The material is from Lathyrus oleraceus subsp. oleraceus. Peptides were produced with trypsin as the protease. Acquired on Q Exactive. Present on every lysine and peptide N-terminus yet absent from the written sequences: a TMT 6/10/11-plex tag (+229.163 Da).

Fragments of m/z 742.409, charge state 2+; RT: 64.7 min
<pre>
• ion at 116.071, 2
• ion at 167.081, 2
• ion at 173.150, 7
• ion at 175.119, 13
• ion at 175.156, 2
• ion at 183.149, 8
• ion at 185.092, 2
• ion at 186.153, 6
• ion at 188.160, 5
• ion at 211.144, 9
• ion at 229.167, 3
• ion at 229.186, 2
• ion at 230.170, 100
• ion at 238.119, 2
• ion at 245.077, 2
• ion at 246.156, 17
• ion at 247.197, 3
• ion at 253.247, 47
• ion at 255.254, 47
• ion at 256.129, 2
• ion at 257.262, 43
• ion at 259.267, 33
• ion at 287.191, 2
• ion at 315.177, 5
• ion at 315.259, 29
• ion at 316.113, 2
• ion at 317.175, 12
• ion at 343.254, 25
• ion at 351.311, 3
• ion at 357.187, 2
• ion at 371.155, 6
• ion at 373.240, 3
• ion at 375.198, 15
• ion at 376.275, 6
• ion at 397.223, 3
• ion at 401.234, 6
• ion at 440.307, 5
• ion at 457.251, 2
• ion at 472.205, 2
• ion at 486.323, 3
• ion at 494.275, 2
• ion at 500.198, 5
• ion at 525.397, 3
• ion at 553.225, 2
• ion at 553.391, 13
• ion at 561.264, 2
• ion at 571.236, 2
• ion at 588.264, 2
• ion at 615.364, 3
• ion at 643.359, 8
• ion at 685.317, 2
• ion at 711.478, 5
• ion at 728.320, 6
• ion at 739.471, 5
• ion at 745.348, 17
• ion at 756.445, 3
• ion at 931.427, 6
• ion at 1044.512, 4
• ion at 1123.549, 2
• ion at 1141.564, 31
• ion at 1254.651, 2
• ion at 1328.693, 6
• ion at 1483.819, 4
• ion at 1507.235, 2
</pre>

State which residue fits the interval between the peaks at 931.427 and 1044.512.
The spacing comes out at 113.085. That corresponds to leucine or isoleucine (L/I), residue mass 113.084.

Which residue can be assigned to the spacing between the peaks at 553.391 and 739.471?
The spacing comes out at 186.080. That corresponds to tryptophan (W), residue mass 186.079.

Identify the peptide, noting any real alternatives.
LPLWPSADEAR
ID confidence: firm
Other candidates: none

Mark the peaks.
230.170 is tag ion; 1141.564 is y10; 315.259 is a1; 343.254 is b1; 246.156 is y2; 745.348 is y7; 375.198 is y3; 553.391 is b3; 175.119 is y1; 371.155 is PSAD internal; 931.427 is y8; 728.320 is y7-NH3; 739.471 is b4; 440.307 is b2; 711.478 is a4; 500.198 is PSADE internal; 1044.512 is y9; 1483.819 is precursor; 397.223 is PLW internal; 525.397 is a3; 1123.549 is y10-H2O; 238.119 is PSA-H2O internal; 571.236 is PSADEA internal; 256.129 is PSA internal; 357.187 is y3-H2O; 561.264 is y5; 494.275 is PLWP internal; 316.113 is ADE internal

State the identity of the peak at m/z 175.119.
The ion y1 gives the peak at m/z 175.119; it corresponds to the last residue (R), charge 1+.

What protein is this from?
fructokinase (KIW84_057973, A0A9D4X4P7, Pisum sativum), residues 180 to 190.

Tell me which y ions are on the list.
y1, y2, y3, y5, y7, y8, y9 and y10.

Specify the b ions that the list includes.
b1, b2, b3 and b4.